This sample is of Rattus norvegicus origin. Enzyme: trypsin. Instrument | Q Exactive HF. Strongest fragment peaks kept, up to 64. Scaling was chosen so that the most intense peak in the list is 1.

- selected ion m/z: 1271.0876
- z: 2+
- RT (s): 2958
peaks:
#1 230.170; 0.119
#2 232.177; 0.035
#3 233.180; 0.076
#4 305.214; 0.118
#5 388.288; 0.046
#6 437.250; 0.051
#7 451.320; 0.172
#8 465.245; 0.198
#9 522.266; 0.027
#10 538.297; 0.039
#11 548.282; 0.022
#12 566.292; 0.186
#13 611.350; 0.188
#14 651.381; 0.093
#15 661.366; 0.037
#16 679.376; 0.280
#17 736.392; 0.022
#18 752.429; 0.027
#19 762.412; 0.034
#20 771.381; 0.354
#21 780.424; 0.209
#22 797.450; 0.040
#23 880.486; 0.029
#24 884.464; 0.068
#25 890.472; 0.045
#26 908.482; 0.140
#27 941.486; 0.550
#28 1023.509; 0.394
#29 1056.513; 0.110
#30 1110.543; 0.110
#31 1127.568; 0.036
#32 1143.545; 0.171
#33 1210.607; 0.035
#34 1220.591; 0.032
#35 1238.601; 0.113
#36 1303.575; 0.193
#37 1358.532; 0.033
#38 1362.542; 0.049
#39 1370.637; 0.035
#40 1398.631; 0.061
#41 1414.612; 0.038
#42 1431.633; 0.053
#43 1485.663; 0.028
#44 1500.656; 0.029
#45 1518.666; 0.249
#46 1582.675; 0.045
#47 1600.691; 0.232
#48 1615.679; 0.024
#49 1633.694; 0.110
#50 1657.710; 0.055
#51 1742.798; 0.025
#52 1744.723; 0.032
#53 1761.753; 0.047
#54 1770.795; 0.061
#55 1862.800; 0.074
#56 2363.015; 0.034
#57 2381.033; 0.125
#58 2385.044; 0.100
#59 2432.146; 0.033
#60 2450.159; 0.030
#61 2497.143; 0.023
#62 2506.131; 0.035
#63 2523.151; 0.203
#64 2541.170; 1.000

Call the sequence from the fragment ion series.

The precursor appears at m/z 1271.0876 with charge 2+; its neutral mass is 2540.161 Da.

y ladder, starting at 19.018 for water plus a proton, read from the C-terminus:
y1 451.320: +432.302 = K(+304.21)
y2 611.350: +160.030 = C(+57.02)
y3 771.381: +160.031 = C(+57.02)
y4 884.464: +113.083 = L/I
y5 941.486: +57.022 = G
y6 1056.513: +115.027 = D
y7 1143.545: +87.032 = S
y8 1303.575: +160.030 = C(+57.02)
y9 1431.633: +128.058 = Q
y10 1518.666: +87.033 = S
y11 1633.694: +115.028 = D
y12 1761.753: +128.059 = Q
y13 1862.800: +101.047 = T
Mass difference, last y ion to MH+: 678.37 = an unread stretch

b ions read from the N-terminal end; the starting point is a proton (1.007):
b1 465.245: +464.238 = C(+57.02) with the terminal +304.21
b2 566.292: +101.047 = T
b3 679.376: +113.084 = L/I
b4 780.424: +101.048 = T
b5 908.482: +128.058 = Q
b6 1023.509: +115.027 = D
b7 1110.543: +87.034 = S
b8 1238.601: +128.058 = Q
b9 1398.631: +160.030 = C(+57.02)
b10 1485.663: +87.032 = S
b11 1600.691: +115.028 = D
b12 1657.710: +57.019 = G
b13 1770.795: +113.085 = L/I
The gap from the last b ion to the whole peptide (MH+, less water) is 752.36, which corresponds to an unread stretch

The matching sequence is [+304.2071]-C[+57.0215]TLTQDSQC[+57.0215]SDGLC[+57.0215]C[+57.0215]K[+304.2071], which has a calculated mass of 2540.162 Da. The mass differences alone cannot distinguish L from I.

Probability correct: 99%
Fragment assignments: {"451.320": "y1", "611.350": "y2", "771.381": "y3", "884.464": "y4", "941.486": "y5", "1056.513": "y6", "1143.545": "y7", "1303.575": "y8", "1431.633": "y9", "1518.666": "y10", "1633.694": "y11", "1761.753": "y12", "1862.800": "y13", "465.245": "b1", "566.292": "b2", "679.376": "b3", "780.424": "b4", "908.482": "b5", "1023.509": "b6", "1110.543": "b7", "1238.601": "b8", "1398.631": "b9", "1485.663": "b10", "1600.691": "b11", "1657.710": "b12", "1770.795": "b13", "1414.612": "y9-NH3", "1500.656": "y10-H2O", "1615.679": "y11-H2O", "1744.723": "y12-NH3", "548.282": "b2-H2O", "661.366": "b3-H2O", "762.412": "b4-H2O", "890.472": "b5-H2O", "1220.591": "b8-H2O", "1582.675": "b11-H2O", "437.250": "a1", "538.297": "a2", "651.381": "a3", "752.429": "a4", "880.486": "a5", "1210.607": "a8", "1370.637": "a9", "1742.798": "a13", "2541.170": "p", "305.214": "tag ion"}